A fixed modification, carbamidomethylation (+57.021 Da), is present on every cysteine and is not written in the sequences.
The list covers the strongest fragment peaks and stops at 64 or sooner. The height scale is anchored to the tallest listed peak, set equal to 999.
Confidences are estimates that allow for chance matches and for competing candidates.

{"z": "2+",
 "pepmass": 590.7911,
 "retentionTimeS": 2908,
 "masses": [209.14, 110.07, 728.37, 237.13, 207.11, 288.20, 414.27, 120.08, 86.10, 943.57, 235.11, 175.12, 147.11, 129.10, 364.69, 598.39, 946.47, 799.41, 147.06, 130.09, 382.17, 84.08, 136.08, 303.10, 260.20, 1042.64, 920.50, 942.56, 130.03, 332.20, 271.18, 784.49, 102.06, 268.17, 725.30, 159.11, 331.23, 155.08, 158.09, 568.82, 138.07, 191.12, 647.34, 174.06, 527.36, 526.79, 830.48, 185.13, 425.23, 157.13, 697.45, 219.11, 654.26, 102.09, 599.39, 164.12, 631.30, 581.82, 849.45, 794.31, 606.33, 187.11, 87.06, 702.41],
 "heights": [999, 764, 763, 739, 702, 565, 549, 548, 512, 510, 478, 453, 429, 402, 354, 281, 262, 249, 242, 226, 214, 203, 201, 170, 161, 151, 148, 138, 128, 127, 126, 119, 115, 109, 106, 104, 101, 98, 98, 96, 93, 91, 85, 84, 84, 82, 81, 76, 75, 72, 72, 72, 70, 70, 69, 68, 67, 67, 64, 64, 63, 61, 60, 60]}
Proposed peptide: SFFAPNENVR (99%)
PTMs: none
Formula: C53H77N15O16
Precursor error: +0.3 ppm
Share of listed intensity explained: 30%
Backbone bonds with an ion: 4 of 9
Organism: Ectocarpus siliculosus
Residues the ladder does not order: S1-F2, P5-V9
Interpreted peaks: 728.37 -> y6, 207.11 -> a2, 120.08 -> imm(F), 235.11 -> b2, 175.12 -> y1, 364.69 -> y6++, 946.47 -> y8, 799.41 -> y7, 382.17 -> b3, 102.06 -> imm(E), 158.09 -> y1-NH3, 87.06 -> imm(N)

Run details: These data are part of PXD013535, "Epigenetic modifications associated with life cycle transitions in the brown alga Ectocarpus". Sample organism: Ectocarpus siliculosus. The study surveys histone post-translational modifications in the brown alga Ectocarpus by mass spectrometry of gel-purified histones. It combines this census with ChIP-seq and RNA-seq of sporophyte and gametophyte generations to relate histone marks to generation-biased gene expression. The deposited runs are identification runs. Recorded for this sample: strain: Ec32; material: histones from isolated nuclei; extract: acid-extracted histones, SDS-PAGE gel band, protease digest. Protease for the digest: trypsin. Fragmentation: HCD; instrument: Q Exactive HF-X.